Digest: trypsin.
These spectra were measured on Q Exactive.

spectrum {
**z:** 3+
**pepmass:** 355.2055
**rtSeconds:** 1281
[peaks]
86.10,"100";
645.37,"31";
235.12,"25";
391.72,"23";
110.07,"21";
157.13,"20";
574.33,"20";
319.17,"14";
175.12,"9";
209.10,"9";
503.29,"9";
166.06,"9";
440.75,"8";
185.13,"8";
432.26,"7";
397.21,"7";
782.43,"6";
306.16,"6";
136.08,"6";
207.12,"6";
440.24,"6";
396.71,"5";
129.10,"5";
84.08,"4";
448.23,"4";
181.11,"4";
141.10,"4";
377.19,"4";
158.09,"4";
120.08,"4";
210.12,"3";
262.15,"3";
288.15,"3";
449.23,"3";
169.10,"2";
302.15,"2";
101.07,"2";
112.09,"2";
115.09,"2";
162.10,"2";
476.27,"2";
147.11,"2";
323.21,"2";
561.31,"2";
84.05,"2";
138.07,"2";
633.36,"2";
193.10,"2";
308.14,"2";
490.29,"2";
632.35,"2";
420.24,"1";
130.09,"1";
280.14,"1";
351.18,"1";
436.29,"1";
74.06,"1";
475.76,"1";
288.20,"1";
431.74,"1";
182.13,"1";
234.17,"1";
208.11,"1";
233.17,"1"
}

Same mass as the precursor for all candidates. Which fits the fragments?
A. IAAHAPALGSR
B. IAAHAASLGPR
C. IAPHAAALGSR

IAPHAAALGSR, choice C.

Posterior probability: 99%
Matched peaks:
86.10: imm. L/I
110.07: imm. H
112.09: imm. R-NH3
141.10: int(AP-CO)
157.13: a2+
158.09: y1-NH3+
169.10: int(AP)
175.12: y1+
181.11: int(HA-CO)
185.13: b2+
207.12: int(PH-CO)
209.10: int(HA)
210.12: b4++
235.12: int(PH)
262.15: y2+
280.14: int(HAA)
302.15: y3-NH3+
306.16: int(APH)
319.17: y3+
351.18: int(HAAA)
377.19: int(APHA)
391.72: y8++
432.26: y4+
440.24: y9++
448.23: int(PHAAA)
475.76: y10++
503.29: y5+
561.31: b6+
574.33: y6+
632.35: b7+
645.37: y7+
782.43: y8+